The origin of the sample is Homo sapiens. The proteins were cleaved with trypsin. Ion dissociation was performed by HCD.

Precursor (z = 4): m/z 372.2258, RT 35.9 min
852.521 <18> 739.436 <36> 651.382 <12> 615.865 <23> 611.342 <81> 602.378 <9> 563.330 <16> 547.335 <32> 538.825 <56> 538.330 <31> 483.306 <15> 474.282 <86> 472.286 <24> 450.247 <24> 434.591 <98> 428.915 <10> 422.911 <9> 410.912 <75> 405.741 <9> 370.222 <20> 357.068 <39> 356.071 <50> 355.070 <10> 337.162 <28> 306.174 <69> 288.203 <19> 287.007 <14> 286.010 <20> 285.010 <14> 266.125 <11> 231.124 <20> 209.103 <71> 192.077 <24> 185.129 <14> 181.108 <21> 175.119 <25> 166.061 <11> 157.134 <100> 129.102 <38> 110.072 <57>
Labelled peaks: imm(H) = 110.072, a2 = 157.134, y1 = 175.119, int. AH-CO = 181.108, b2 = 185.129, int. AH = 209.103, int. HQ = 266.125, y2 = 288.203, y4^2 = 306.174, int. AHQ = 337.162, y5^2 = 370.222, y9^3 = 410.912, y10^3 = 434.591, int. IAHQ = 450.247, y11^3 = 472.286, y3 = 474.282, y7^2 = 483.306, y8-NH3^2 = 538.825, y8^2 = 547.335, y4 = 611.342, y9^2 = 615.865, y10^2 = 651.382, y5 = 739.436, y6 = 852.521
Call: AIAHQLIKHWIR
Est. probability: 99%
Competing matches: none
Chemical formula: C70H112N22O14; Precursor mass error: +0.8 ppm; Protein's organism: Homo sapiens; Residues the ladder does not order: none